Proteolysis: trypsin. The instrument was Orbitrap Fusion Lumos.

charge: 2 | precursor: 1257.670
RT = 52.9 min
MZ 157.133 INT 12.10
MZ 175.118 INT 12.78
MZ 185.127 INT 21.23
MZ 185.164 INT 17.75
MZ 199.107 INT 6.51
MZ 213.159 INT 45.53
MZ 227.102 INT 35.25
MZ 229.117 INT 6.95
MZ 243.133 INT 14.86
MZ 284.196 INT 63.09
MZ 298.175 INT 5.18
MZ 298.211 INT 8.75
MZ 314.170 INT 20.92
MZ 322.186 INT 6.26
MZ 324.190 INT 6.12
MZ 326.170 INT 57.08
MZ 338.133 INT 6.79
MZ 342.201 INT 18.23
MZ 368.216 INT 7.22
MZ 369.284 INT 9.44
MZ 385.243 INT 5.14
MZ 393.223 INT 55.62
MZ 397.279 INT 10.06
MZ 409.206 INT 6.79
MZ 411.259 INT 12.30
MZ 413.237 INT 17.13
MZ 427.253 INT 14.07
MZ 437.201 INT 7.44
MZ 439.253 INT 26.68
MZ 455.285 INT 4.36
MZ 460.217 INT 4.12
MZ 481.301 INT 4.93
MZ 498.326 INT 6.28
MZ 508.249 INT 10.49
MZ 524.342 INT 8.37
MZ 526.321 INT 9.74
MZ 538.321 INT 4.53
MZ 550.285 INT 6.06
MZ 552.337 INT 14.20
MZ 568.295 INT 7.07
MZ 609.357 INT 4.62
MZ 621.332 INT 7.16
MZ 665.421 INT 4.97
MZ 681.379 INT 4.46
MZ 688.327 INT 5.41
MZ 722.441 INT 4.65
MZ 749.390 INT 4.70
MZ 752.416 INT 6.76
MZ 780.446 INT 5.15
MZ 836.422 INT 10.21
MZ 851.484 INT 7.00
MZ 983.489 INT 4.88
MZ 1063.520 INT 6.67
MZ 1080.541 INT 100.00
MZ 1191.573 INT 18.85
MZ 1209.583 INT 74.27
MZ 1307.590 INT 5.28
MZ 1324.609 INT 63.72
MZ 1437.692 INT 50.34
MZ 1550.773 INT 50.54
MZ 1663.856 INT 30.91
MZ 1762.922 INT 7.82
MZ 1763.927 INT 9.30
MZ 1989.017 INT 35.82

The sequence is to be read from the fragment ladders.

Neutral mass 2513.325 Da (precursor m/z 1257.670, 2+).

y series read C-terminus first; origin at water plus a proton (19.018):
y1 175.118: +156.100 = R
y2 322.186: +147.068 = F
y3 393.223: +71.037 = A
y4 508.249: +115.026 = D
y5 621.332: +113.083 = L/I
y6 749.390: +128.058 = Q
y7 836.422: +87.032 = S
y8 983.489: +147.067 = F
y9 1080.541: +97.052 = P
y10 1209.583: +129.042 = E
y11 1324.609: +115.026 = D
y12 1437.692: +113.083 = L/I
y13 1550.773: +113.081 = L/I
y14 1663.856: +113.083 = L/I
y15 1762.922: +99.066 = V
y17 1989.017: +226.095 = a gap that fits E + P (order open)
Gap from the last y ion to MH+: 525.32 = an open gap

Here is the b series, read from the N-terminus and starting from a proton (1.007):
b2 213.159: +212.152 = a gap that fits L/I + V (order open)
b3 284.196: +71.037 = A
b4 397.279: +113.083 = L/I
b5 526.321: +129.042 = E
b7 752.416: +226.095 = a gap that fits E + P (order open)
b8 851.484: +99.068 = V

Putting the steps together: [gap 212.152]ALE[gap 226.095]VLLLDEPFSQLDAFR. This is not a full sequence. I and L are not distinguished.

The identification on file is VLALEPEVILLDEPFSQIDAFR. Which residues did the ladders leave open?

- VL: calculated 212.152, observed 212.152
- PE: calculated 226.095, observed 226.095
Its calculated mass is 2513.342 Da, and the precursor gives 2513.325.

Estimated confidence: 99%
Fragment annotation:
y9 1080.541
y10 1209.583
y11 1324.609
b3 284.196
int PEV 326.170
y3 393.223
y13 1550.773
y12 1437.692
b2 213.159
y17 1989.017
int EP 227.102
y14 1663.856
int PEVI 439.253
int LA 185.127
int ALE 314.170
y10-H2O 1191.573
int EVI 342.201
a2 185.164
int LE 243.133
int PEVIL 552.337
int LALE 427.253
y1 175.118
int LA-CO 157.133
y4 508.249
y7 836.422
b4 397.279
b5 526.321
a4 369.284
y15 13C 1763.927
int LAL 298.211
y15 1762.922
y5 621.332
b8 851.484
int EV 229.117
b7 752.416
y9-NH3 1063.520
int EP-CO 199.107
a5 498.326
y2 322.186
int EVI-H2O 324.190
int PFSQID 688.327
y11-NH3 1307.590
int PEVILL 665.421
y8 983.489
y6 749.390
int EVIL 455.285
int PFSQ 460.217